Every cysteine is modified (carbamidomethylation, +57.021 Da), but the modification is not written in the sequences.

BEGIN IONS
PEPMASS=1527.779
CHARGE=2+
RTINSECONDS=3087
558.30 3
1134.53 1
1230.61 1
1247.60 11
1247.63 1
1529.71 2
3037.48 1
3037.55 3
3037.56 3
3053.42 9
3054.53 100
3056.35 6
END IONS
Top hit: ASYGTQGNQNLIPPAQGNNPIFTLPNATR (0.60); something else (0.40)
Observed mass: 3053.543 Da
Explained peaks: 558.30 = y5, 1134.53 = b11, 1247.60 = b12 +I, 3054.53 = prec

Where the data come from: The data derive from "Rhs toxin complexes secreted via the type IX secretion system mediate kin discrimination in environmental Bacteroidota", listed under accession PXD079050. The material is from Chryseobacterium nematophagum. Sample conditions: material: culture supernatant (secreted proteins); time: overnight culture; extract: TCA precipitation. For digestion, trypsin was used. Measurements were performed with timsTOF HT as the instrument.